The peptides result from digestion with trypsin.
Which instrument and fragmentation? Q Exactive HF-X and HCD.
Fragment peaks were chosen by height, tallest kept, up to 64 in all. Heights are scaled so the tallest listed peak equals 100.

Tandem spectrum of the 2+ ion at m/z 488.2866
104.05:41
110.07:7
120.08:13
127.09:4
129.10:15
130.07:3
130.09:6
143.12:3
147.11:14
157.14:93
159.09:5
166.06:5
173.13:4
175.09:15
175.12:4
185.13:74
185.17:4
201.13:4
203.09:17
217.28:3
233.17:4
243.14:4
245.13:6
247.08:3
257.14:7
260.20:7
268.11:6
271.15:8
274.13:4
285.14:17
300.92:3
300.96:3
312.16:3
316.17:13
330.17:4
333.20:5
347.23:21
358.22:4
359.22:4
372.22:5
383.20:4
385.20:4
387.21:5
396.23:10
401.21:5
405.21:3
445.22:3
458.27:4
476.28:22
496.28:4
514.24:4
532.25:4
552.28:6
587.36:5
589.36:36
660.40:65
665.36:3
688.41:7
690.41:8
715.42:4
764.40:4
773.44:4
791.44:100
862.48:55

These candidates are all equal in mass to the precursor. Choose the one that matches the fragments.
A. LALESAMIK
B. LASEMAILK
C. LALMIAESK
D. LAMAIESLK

Candidate D. Number of matched b and y ions: 6 for A, 8 for B, 5 for C and 12 for D.

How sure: 99%
Matched peaks: 104.05 is Imm-M; 129.10 is y1-H2O; 130.09 is y1-NH3; 147.11 is y1; 157.14 is a2; 173.13 is internal SL-CO; 175.09 is internal AM-CO; 185.13 is b2; 201.13 is internal SL; 203.09 is internal AM; 243.14 is internal IE; 260.20 is y2; 274.13 is internal AMA; 312.16 is internal IES-H2O; 316.17 is b3; 330.17 is internal IES; 347.23 is y3; 359.22 is a4; 387.21 is b4; 396.23 is y7++; 401.21 is internal AIES; 445.22 is internal MAIE; 458.27 is y4-H2O; 476.28 is y4; 589.36 is y5; 660.40 is y6; 773.44 is y7-H2O; 791.44 is y7; 862.48 is y8